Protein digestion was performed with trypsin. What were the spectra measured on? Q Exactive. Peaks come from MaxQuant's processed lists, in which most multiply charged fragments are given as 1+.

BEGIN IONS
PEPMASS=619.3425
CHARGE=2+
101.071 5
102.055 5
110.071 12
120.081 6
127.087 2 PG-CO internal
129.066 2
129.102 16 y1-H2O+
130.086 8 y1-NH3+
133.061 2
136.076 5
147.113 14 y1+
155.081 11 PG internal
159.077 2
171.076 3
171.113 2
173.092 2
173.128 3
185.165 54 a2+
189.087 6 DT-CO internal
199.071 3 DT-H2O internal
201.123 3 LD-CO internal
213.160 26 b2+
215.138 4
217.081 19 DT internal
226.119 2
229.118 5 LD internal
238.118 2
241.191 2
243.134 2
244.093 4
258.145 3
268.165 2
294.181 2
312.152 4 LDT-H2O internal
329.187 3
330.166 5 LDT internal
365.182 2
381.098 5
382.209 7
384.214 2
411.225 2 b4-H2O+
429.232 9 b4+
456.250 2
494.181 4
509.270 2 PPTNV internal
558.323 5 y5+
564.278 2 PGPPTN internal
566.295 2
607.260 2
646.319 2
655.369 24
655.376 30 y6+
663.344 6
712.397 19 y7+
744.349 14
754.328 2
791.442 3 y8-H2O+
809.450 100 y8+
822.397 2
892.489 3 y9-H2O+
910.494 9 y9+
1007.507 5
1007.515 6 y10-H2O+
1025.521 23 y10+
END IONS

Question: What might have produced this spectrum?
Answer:
- VLDTPGPPTNVK	firm, 99%

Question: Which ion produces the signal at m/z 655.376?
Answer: The signal at m/z 655.376 is annotated y6+: the last 6 residues (PPTNVK), charge 1+.